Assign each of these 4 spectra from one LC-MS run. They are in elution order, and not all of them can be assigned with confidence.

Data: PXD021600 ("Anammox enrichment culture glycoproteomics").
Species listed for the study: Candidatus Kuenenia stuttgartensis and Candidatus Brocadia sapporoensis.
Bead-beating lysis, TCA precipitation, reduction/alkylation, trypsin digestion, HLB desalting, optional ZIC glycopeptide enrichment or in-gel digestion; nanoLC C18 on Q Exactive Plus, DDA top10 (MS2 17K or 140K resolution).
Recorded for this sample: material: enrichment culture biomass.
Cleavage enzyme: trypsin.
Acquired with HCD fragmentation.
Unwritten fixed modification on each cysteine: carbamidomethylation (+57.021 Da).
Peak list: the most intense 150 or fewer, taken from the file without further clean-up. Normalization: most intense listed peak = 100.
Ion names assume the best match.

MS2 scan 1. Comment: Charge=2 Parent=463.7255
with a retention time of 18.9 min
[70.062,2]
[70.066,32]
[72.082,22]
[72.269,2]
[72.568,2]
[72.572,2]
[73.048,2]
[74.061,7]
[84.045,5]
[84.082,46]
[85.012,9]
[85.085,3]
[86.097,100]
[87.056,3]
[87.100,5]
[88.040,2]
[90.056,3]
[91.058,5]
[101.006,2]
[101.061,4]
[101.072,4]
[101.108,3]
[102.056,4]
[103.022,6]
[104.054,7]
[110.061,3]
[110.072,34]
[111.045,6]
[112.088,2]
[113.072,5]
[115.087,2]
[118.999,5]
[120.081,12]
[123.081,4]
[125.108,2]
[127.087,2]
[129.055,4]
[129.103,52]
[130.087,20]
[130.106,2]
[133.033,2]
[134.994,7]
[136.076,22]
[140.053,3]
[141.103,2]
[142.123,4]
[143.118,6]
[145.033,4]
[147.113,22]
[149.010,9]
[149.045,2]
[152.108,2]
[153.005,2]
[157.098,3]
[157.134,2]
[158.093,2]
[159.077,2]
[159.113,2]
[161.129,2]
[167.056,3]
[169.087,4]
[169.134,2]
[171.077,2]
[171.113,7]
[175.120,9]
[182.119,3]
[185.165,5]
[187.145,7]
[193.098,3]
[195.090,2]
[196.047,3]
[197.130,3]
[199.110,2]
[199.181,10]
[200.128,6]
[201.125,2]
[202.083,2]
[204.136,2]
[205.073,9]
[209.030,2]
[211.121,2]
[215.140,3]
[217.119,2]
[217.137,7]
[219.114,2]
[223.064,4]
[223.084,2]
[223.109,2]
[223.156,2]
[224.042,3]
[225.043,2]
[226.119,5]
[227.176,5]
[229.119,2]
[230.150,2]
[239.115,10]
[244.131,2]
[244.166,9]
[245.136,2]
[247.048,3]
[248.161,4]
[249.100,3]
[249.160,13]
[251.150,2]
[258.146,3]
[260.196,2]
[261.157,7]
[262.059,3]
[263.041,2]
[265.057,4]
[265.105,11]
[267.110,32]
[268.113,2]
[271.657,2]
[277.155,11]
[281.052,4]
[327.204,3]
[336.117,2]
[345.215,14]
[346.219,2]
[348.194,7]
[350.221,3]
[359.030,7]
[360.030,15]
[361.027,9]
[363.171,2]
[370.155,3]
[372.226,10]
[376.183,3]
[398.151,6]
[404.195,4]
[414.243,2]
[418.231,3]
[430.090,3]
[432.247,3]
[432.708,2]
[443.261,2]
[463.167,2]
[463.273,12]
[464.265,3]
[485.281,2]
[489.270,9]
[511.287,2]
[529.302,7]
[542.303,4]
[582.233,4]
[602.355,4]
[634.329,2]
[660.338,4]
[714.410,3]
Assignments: 147.11 [y1 +K] | 248.16 [y2 +T] | 345.22 [y3 +P] | 432.25 [y4 +S] | 529.30 [y5 +P] | 660.34 [y6 +M] | 267.11 [b2 +(fo)-TH] | 398.15 [b3 +M] | 582.23 [b5 +PS] | 129.10 [y1-18] | 130.09 [y1-17] | 230.15 [y2-18] | 327.20 [y3-18] | 511.29 [y5-18] | 249.10 [b2-18] | 102.06 [a1] | 239.12 [a2] | 370.16 [a3] | 70.07 [immonium P] | 74.06 [immonium T] | 84.08 [immonium K-17] | 101.11 [immonium K] | 104.05 [immonium M] | 110.07 [immonium H] | 85.09 [immonium K-17 13C] | 130.11 [y1-18 13C] | 268.11 [b2 13C] | 346.22 [y3 13C]
Putative peptide: (fo)-THMPSPTK
Reliability: strong
Other candidates: T(fo)HMPSPTK (very weak)
The site of the modification is ambiguous.
PTMs: formylation on the N-terminus | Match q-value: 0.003 | From protein: Nitrite oxidoreductase subunit A (narG, Q1PZD8) | Stretches of unproven order: T1-H2

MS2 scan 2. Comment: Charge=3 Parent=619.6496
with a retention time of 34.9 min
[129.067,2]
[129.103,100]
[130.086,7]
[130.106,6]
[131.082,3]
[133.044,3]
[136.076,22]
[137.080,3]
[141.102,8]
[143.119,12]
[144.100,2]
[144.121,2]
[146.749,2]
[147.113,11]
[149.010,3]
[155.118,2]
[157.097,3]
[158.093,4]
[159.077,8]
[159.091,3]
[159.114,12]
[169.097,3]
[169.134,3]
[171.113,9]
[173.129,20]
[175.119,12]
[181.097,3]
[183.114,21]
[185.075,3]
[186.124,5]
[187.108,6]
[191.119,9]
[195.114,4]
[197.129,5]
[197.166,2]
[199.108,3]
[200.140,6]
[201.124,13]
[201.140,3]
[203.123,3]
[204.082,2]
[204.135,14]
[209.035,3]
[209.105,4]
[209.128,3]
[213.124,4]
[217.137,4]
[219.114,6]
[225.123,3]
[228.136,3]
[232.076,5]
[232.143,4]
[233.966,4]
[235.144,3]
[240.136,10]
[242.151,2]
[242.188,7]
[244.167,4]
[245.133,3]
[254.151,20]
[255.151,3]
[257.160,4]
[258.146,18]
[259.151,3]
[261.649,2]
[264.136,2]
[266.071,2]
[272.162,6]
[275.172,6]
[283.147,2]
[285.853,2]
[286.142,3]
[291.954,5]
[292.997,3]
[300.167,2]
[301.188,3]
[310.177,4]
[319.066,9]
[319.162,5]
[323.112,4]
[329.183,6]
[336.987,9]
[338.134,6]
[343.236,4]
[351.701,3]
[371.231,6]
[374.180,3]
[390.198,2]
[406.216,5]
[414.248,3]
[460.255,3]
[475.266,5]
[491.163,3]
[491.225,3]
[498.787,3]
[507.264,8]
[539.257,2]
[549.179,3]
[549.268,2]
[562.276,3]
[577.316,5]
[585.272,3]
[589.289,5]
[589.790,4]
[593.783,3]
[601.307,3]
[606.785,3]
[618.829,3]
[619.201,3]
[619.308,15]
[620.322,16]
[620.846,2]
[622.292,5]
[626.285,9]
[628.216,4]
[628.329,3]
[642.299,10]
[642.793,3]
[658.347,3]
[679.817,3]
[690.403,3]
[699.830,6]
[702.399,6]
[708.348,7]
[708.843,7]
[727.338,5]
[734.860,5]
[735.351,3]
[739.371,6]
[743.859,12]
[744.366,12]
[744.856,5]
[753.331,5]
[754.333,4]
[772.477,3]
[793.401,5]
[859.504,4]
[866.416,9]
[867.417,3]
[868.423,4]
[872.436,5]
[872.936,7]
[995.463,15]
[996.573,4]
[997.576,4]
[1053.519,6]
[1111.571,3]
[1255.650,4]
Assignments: 147.11 [y1 +K] | 204.14 [y2 +G] | 319.16 [y3 +N(deam)] | 475.27 [y4 +R] | 772.48 [y7 +LAI] | 859.50 [y8 +S] | 996.57 [y9 +H] | 498.79 [y9^2] | 1255.65 [y12 +GSD] | 628.33 [y12^2] | 708.35 [y13^2 +C] | 743.86 [y14^2 +A] | 793.40 [y15^2 +V] | 872.44 [y17^2 +SA] | 201.12 [b2 +IS] | 272.16 [b3 +A] | 371.23 [b4 +V] | 129.10 [y1-18] | 130.09 [y1-17] | 186.12 [y2-18] | 187.11 [y2-17] | 699.83 [y13-17^2] | 734.86 [y14-18^2] | 735.35 [y14-17^2] | 183.11 [b2-18] | 254.15 [b3-18] | 626.29 [b13-18^2] | 173.13 [a2] | 244.17 [a3] | 343.24 [a4] | 240.14 [internal SAV-18] | 242.15 [internal AVA] | 258.15 [internal SAV] | 329.18 [internal SAVA] | 133.04 [immonium C(cam)] | 130.11 [y1-18 13C] | 259.15 [internal SAV 13C] | 744.37 [y14^2 13C] | 872.94 [y17^2 13C] | 997.58 [y9 13C]
Putative peptide: ISAVACGSDHSLAIRN(deam)GK
Reliability: very strong
PTMs: deamidation on N16 | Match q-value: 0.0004 | Stretches of unproven order: G7-D9, L12-I14

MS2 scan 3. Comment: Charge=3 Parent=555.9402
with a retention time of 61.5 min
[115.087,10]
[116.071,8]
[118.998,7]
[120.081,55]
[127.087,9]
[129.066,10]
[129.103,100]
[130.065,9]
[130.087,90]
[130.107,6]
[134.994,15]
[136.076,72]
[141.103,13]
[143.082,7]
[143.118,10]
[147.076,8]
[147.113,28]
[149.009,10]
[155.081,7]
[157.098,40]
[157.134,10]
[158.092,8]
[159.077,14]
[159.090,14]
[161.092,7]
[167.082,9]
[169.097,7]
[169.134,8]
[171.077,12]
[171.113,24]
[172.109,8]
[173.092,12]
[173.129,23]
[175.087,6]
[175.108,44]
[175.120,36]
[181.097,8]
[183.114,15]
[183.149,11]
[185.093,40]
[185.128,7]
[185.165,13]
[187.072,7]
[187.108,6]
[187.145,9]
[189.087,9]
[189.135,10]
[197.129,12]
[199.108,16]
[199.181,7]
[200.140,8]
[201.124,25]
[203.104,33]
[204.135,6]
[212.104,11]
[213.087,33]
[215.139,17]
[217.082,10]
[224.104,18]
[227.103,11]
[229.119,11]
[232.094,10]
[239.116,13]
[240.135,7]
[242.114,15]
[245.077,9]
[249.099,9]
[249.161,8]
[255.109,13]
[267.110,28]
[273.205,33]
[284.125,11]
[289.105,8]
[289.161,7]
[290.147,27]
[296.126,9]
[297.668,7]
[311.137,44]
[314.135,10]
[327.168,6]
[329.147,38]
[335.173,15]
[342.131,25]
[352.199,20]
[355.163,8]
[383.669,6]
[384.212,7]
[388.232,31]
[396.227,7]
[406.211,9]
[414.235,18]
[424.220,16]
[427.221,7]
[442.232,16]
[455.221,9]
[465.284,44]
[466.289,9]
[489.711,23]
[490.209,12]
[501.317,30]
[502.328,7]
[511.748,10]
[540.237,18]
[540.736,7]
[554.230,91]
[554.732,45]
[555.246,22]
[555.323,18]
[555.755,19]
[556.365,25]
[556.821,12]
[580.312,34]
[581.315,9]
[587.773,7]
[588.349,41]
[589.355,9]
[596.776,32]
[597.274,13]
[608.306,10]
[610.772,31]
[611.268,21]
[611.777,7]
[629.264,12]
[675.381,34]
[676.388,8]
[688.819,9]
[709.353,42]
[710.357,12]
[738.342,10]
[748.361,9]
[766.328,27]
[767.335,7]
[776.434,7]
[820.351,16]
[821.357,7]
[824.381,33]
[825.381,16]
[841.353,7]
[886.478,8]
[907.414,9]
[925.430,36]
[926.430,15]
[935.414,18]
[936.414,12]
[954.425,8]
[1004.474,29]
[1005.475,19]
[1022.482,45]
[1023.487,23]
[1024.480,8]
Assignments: 189.14 [y1 +R(me)] | 352.20 [y2 +Y] | 465.28 [y3 +I] | 580.31 [y4 +D] | 709.35 [y5 +E] | 824.38 [y6 +D] | 925.43 [y7 +T] | 1022.48 [y8 +P] | 511.75 [y8^2] | 203.10 [b2 +TT] | 172.11 [y1-17] | 335.17 [y2-17] | 907.41 [y7-18] | 1004.47 [y8-18] | 185.09 [b2-18] | 175.11 [a2] | 224.10 [internal PSG-18] | 232.09 [internal SGS] | 242.11 [internal PSG] | 296.13 [internal PTD-18] | 314.14 [internal PTD] | 329.15 [internal PSGS] | 427.22 [internal LPTD] | 442.23 [internal PSGSL] | 136.08 [immonium Y] | 466.29 [y3 13C] | 581.32 [y4 13C] | 710.36 [y5 13C] | 825.38 [y6 13C] | 926.43 [y7 13C] | 1005.48 [y8-18 13C] | 1023.49 [y8 13C]
Putative peptide: TTPSGSLPTDEDIYR(me)
Reliability: moderate

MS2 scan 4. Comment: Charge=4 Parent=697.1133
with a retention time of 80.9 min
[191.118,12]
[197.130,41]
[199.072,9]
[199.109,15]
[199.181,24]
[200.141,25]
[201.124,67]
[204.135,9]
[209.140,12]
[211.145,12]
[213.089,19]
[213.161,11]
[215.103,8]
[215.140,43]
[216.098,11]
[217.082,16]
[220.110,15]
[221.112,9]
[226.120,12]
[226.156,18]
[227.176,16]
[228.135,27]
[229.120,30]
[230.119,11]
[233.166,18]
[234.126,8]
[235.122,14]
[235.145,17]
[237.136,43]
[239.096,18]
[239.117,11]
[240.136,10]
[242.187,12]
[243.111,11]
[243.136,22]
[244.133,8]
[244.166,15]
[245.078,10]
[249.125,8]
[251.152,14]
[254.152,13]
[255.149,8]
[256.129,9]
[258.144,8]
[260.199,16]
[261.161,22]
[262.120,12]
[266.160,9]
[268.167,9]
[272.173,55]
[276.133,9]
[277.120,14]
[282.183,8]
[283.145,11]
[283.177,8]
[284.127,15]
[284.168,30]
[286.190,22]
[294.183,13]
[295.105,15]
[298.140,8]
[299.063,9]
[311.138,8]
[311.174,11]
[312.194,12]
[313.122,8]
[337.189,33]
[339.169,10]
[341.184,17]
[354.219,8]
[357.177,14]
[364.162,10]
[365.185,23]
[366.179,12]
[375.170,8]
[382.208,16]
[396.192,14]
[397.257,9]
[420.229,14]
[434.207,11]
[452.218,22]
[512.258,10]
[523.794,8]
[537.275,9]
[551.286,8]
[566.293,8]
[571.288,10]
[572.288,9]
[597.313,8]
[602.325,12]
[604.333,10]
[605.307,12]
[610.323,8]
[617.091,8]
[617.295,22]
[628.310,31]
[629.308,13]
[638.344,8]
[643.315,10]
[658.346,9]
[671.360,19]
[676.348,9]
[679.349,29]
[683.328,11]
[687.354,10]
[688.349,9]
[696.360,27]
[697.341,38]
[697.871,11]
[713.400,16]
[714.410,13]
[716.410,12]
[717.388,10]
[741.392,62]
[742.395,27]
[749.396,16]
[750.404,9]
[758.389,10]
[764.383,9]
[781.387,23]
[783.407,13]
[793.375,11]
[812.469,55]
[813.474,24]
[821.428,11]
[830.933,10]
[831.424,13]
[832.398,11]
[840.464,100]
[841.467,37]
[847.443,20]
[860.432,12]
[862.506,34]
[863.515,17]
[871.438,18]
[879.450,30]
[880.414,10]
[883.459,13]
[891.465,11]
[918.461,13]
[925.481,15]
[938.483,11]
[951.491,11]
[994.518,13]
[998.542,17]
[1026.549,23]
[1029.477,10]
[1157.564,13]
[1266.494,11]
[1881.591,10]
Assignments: 284.17 [y2 +HK] | 397.26 [y3 +L] | 862.51 [y8] | 688.35 [y12^2] | 781.39 [y13^2 +W] | 830.93 [y14^2 +V] | 879.45 [y15^2 +P] | 571.29 [b5] | 628.31 [b6 +G] | 741.39 [b7 +L] | 840.46 [b8 +V] | 1026.55 [b9 +W] | 679.35 [y12-18^2] | 382.21 [b3-17] | 191.12 [b3-18^2] | 1029.48 [b18-18^2] | 713.40 [a7] | 812.47 [a8] | 998.54 [a9] | 256.13 [internal PGT] | 294.18 [internal TPI-18] | 312.19 [internal TPI] | 572.29 [b5 13C] | 629.31 [b6 13C] | 742.40 [b7 13C] | 813.47 [a8 13C] | 841.47 [b8 13C] | 863.52 [y8 13C]
Putative peptide: RLEGDGLVWPVWDM(ox)NHPGTPILHK selected as M+2
Reliability: moderate
Other candidates: RLEGDGLVWPVW(ox)DMNHPGTPILHK selected as M+2 (very weak)
The site of the modification is ambiguous.